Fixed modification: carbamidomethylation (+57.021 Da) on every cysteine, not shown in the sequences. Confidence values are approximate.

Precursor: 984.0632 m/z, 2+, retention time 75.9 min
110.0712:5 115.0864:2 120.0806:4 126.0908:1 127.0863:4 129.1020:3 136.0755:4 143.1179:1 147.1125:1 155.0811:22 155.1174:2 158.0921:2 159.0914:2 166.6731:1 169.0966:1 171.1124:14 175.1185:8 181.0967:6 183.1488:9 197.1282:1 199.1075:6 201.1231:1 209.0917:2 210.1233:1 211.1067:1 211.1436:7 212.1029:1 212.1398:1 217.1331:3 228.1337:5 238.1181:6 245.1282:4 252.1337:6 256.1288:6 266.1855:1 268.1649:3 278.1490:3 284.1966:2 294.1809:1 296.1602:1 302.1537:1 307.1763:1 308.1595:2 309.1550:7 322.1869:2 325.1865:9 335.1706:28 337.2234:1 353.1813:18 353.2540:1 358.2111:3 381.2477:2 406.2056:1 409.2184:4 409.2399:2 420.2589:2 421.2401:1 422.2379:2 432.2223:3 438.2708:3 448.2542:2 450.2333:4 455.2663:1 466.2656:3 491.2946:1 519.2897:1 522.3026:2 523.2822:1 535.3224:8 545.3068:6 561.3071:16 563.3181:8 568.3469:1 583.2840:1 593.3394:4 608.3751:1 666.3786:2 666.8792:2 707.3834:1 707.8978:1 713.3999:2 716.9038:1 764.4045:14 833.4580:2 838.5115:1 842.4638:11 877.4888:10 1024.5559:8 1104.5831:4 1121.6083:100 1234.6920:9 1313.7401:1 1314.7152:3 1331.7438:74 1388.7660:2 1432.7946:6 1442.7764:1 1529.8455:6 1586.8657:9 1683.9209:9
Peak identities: y1 +R (175.1185); y2 +F (322.1869); y3 +S (409.2184); y4 +L (522.3026); y5 +A (593.3394); y6 +N (707.3834); y7 +G (764.4045); y8 +L (877.4888); y9 +F (1024.5559); y10 +P (1121.6083); y10^2 (561.3071); y11 +L (1234.6920); y12 +P (1331.7438); y12^2 (666.3786); y13 +T (1432.7946); y13^2 (716.9038); y14 +P (1529.8455); y15 +G (1586.8657); y16 +P (1683.9209); y16^2 (842.4638); b2 +LG (171.1124); b3 +I (284.1966); b4 +P (381.2477); b5 +G (438.2708); b6 +P (535.3224); y1-17 (158.0921); y10-17 (1104.5831); y12-18 (1313.7401); y12-17 (1314.7152); y13-18^2 (707.8978); y16-18^2 (833.4580); b3-18 (266.1855); b5-18 (420.2589); a2 (143.1179); a4 (353.2540); int. PG-28 (127.0863); int. PG (155.0811); int. PT-18 (181.0967); int. IP-28 (183.1488); int. PT (199.1075); int. LS (201.1231); int. IP (211.1436); int. PF-28 (217.1331); int. GPT-18 (238.1181); int. PF (245.1282); int. PGP (252.1337); int. GPT (256.1288); int. GIP (268.1649); int. PTP-18 (278.1490); int. PTP (296.1602); int. GIPG (325.1865); int. PGPT (353.1813); int. LPF (358.2111); int. FLGN (432.2223); int. PGPTP (450.2333); int. PLPF (455.2663); int. PGPTPL (563.3181); int. PLPFL (568.3469); imm(F) (120.0806); y12^2+i (666.8792)
Possible sequences:
- LGIPGPTPLPFLGNALSFR (confidence 0.90)
Monoisotopic mass: 1966.1040 Da; Mass error: +4.0 ppm; Matched intensity: 82%; Source protein: Cytochrome P450 3A7 (CYP3A7, P24462); Protein positions: 36-54; Taxon: Homo sapiens; Residues the ladder does not order: L1-G2

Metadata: The material is from Homo sapiens. Peptides were produced with trypsin as the protease. Fragmentation | HCD.